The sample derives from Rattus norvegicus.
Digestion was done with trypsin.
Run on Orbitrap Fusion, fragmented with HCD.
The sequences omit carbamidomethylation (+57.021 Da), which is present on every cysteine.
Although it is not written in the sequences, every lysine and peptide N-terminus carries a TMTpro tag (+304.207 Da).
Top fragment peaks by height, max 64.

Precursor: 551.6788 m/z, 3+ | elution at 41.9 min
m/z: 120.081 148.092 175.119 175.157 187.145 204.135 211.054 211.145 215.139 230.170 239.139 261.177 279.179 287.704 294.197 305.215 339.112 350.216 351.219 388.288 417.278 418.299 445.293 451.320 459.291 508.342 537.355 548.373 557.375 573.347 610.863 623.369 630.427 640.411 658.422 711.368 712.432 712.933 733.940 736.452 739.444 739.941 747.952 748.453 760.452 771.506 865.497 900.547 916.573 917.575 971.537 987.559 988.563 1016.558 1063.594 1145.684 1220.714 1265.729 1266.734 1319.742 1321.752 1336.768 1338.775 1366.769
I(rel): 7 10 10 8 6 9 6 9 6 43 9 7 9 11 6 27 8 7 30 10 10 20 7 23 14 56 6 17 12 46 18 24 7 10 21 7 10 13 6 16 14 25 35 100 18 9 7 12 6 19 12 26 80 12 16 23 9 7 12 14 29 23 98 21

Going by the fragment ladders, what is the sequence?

For the precursor at m/z 551.6788 in charge state 3+, the neutral mass is 1652.015 Da.

y series, C-terminal end first, starting from the mass of water plus a proton (19.018):
y1 451.320: +432.302 = K(+304.21)
y2 508.342: +57.022 = G
y3 623.369: +115.027 = D
y4 736.452: +113.083 = L/I
y5 865.497: +129.045 = E
Beyond the last y ion, up to the whole peptide (MH+): 787.52 = residues left unassigned

Here is the b series, read from the N-terminus and starting from a proton (1.007):
b1 418.299: +417.292 = L/I with the terminal +304.21
b 917.575: +499.276 = residues left unassigned
b 1145.684: +228.109 = a gap that could be D + L/I, or E + V, or M + P
Remaining mass between the last b ion and MH+ - H2O: 489.33 = a gap that could be G + K(+304.21)

From b 418.299, y 865.497 and the neutral mass: 370.23 = residues left unassigned

From these steps alone: L<gap 370.23>ELDGK. Leu and Ile weigh the same, so both are written L.

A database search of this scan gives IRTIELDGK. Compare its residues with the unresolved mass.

RTI accounts for the 370.23 gap (calc. 370.233).
Peptide mass: 1652.012 Da (calculated).

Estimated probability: 99%
Annotated peaks:
b2^2	287.704
whole tag	305.215
b1	418.299
y1	451.320
b5^2	459.291
y2	508.342
b2-NH3	557.375
b7^2	573.347
y3	623.369
b3-NH3	658.422
y4	736.452
b4-NH3	771.506
y5	865.497
b5-NH3	900.547
b5	917.575
b7	1145.684